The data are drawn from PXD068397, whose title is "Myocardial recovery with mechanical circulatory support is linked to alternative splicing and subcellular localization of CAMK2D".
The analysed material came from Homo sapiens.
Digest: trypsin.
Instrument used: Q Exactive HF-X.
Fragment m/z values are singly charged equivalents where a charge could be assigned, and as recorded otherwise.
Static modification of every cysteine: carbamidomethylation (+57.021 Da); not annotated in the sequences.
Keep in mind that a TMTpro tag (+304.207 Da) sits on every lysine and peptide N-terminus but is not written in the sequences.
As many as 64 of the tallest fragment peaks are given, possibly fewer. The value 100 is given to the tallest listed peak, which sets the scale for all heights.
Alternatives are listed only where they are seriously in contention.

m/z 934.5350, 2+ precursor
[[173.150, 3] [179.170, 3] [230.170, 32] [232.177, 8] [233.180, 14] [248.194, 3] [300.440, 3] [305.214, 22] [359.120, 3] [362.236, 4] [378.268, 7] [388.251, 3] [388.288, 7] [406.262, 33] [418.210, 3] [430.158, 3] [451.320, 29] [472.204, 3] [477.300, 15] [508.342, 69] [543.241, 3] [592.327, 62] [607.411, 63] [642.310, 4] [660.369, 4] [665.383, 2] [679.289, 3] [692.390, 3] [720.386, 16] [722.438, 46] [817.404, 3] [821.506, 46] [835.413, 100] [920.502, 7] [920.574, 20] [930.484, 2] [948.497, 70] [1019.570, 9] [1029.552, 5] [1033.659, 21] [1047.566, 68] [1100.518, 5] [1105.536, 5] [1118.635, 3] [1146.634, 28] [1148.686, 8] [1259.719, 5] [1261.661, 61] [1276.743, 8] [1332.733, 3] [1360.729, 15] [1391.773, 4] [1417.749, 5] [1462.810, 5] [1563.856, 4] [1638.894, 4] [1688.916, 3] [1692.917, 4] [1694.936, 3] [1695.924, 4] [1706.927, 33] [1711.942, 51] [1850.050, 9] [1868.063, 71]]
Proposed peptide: TADQDLVVDVGK
Conf.: 99%
Lower-ranked matches: nothing close
PTMs: only the fixed ones
Calculated mass: 1867.0548 Da
Mass error: +0.4 ppm
Matched intensity: 81%
Cleavages seen: 11 of 11
Species: Homo sapiens
Observed mass: 1867.055 Da
Stretches of unproven order: none
Identified fragments: 305.214 [intact tag]; 359.120 [int(DQD)]; 378.268 [a1]; 406.262 [b1]; 430.158 [int(ADQD)]; 451.320 [y1]; 472.204 [int(DQDL)]; 477.300 [b2]; 508.342 [y2]; 592.327 [b3]; 607.411 [y3]; 692.390 [a4]; 720.386 [b4]; 722.438 [y4]; 817.404 [b5-18]; 821.506 [y5]; 835.413 [b5]; 920.502 [a6]; 920.574 [y6]; 930.484 [b6-18]; 948.497 [b6]; 1019.570 [a7]; 1029.552 [b7-18]; 1033.659 [y7]; 1047.566 [b7]; 1118.635 [a8]; 1146.634 [b8]; 1148.686 [y8]; 1259.719 [y9-17]; 1261.661 [b9]; 1276.743 [y9]; 1332.733 [a10]; 1360.729 [b10]; 1391.773 [y10]; 1417.749 [b11]; 1462.810 [y11]; 1868.063 [precursor]